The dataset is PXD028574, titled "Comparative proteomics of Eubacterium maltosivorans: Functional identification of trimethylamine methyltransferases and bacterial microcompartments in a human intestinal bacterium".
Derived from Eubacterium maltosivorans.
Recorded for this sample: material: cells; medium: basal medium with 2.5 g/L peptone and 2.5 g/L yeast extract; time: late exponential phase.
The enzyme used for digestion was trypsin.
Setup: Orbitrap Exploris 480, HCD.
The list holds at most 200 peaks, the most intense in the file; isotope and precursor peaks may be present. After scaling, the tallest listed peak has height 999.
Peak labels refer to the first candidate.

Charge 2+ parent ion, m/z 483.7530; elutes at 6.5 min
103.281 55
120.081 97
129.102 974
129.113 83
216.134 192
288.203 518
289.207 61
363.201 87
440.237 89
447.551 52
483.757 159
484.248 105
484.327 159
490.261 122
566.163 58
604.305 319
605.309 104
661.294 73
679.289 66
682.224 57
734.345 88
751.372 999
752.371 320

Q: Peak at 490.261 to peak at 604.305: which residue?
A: That is a gap of 114.044, so it matches asparagine (N) (residue mass 114.043).

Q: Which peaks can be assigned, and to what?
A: 120.081 = imm(F) | 129.113 = imm(R) | 216.134 = b_2 | 288.203 = y_2 | 289.207 = y_2 isotope | 363.201 = b_3 | 440.237 = y_7^2 | 483.757 = p^2 | 490.261 = y_4 | 604.305 = y_5 | 605.309 = y_5 isotope | 661.294 = b_6-H2O | 734.345 = y_6-NH3 | 751.372 = y_6 | 752.371 = y_6 isotope

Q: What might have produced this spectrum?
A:
  SKFNSDIR - 99%

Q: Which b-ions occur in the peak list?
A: b2 and b3.

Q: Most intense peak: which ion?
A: That's y_6 at m/z 751.372, in other words the last 6 residues (FNSDIR), charge 1+.

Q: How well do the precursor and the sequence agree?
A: By calculation the m/z is 483.7538, which means an error of -1.7 ppm.